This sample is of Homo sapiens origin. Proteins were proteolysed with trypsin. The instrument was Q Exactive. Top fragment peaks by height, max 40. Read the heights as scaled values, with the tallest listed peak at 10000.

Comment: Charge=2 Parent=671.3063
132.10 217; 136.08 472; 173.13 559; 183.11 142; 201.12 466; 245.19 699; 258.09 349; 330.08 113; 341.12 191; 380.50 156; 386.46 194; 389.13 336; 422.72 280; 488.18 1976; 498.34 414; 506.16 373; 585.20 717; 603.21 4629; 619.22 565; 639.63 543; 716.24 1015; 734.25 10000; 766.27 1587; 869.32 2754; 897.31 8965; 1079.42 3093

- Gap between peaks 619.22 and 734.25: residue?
  The observed gap, 115.03, agrees with the residue mass of aspartate (D), 115.03.

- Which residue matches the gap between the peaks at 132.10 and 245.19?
  The gap comes to 113.09. The residue that fits is leucine or isoleucine (L/I), residue mass 113.08.

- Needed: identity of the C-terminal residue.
  Leucine or isoleucine [L/I].

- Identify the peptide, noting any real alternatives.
  MPC[Carbamidomethyl]TEDYLSLI (prob. 99%)

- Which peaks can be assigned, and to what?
  734.25 = b6, 897.31 = b7, 603.21 = int PC[Carbamidomethyl]TED, 1079.42 = b9-H2O, 869.32 = a7, 488.18 = int PC[Carbamidomethyl]TE, 766.27 = int PC[Carbamidomethyl]TEDY, 716.24 = b6-H2O, 245.19 = y2, 619.22 = b5, 173.13 = int LS-CO, 136.08 = imm Y, 201.12 = int LS, 506.16 = int C[Carbamidomethyl]TED, 258.09 = int PC[Carbamidomethyl], 389.13 = b3, 132.10 = y1, 183.11 = int LS-H2O

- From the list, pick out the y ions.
  y1 and y2.

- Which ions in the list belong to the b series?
  b3, b5, b6 and b7.

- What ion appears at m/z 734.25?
  You are looking at b6 at m/z 734.25, which corresponds to the first 6 residues (MPCTED), charge 1+.